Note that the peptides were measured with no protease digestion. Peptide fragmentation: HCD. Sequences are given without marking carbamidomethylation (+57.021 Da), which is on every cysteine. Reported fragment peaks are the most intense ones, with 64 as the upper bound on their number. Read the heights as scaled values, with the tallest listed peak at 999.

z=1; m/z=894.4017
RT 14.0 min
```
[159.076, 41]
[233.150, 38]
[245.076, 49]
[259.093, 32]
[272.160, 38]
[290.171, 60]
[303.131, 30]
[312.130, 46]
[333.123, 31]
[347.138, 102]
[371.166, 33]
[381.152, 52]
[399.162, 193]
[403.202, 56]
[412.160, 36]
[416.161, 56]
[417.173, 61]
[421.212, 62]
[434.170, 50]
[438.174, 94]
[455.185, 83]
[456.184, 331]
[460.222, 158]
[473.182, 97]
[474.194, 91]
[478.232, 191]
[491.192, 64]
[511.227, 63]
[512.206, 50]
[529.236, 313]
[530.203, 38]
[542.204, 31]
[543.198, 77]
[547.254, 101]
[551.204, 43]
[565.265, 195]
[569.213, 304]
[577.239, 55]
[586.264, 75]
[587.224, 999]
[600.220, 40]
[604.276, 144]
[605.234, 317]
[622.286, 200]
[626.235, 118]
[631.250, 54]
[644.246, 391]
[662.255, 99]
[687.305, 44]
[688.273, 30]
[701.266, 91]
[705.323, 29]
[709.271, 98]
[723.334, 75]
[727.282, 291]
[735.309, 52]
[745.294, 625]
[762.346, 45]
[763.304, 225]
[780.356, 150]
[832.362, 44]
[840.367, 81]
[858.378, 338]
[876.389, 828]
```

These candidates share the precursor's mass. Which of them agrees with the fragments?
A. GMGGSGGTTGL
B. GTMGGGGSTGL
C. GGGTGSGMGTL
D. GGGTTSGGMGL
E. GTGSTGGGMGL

C, which is GGGTGSGMGTL. Matched fragment ions of the b and y series: 3 for A, 5 for B, 13 for C, 4 for D and 3 for E.

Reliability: high
Marked peaks:
mz,ion
159.08,int GT
233.15,y2
272.16,y3-18
290.17,y3
303.13,int GTGS
312.13,b5-18
333.12,int GSGM
347.14,int GMGT
399.16,b6-18
403.20,y4-18
417.17,b6
421.21,y4
456.18,b7-18
460.22,y5-18
474.19,b7
478.23,y5
547.25,y6-18
565.27,y6
577.24,a8
587.22,b8-18
604.28,y7-18
605.23,b8
622.29,y7
644.25,b9-18
662.26,b9
705.32,y8-18
723.33,y8
735.31,a10
745.29,b10-18
762.35,y9-18
763.30,b10
780.36,y9
876.39,prec-18